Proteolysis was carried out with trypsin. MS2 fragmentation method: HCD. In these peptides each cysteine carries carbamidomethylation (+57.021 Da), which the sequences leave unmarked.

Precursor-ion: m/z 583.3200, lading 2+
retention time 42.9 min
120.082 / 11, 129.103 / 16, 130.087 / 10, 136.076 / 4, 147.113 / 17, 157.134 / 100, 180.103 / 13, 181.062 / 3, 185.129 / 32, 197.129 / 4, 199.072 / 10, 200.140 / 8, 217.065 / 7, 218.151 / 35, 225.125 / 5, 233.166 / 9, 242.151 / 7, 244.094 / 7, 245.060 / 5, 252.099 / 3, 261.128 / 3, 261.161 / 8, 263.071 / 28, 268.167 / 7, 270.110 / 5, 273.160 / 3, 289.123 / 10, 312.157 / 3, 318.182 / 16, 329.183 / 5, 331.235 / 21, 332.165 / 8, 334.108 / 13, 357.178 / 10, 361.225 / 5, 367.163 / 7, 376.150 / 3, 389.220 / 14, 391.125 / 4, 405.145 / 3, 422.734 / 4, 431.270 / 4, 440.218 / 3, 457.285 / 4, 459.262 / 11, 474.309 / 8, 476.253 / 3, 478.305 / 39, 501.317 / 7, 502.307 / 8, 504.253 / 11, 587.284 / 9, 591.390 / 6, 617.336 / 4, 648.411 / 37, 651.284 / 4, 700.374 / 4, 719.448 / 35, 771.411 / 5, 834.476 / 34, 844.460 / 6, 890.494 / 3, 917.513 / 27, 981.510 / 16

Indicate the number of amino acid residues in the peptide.
A total of 11 residues.

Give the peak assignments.
120.082 → imm. F
129.103 → y1-18
130.087 → y1-17
147.113 → y1
157.134 → a2
185.129 → b2
200.140 → y2-18
218.151 → y2
233.166 → internal-IF-28
242.151 → internal-AGI
244.094 → internal-DAG
261.128 → internal-IM[Oxidation]
261.161 → internal-IF
263.071 → internal-M[Oxidation]D
268.167 → b3-64
318.182 → internal-GIF
331.235 → y3
332.165 → b3
334.108 → internal-M[Oxidation]DA
357.178 → internal-DAGI
389.220 → internal-AGIF
431.270 → internal-GIFI
478.305 → y4
591.390 → y5
648.411 → y6
719.448 → y7
771.411 → b8-64
834.476 → y8
917.513 → y9-64
981.510 → y9

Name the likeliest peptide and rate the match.
AIM[Oxidation]DAGIFIAK
Conf.: 0.99

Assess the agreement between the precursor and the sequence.
Error +3.6 ppm vs. calculated m/z 583.3179.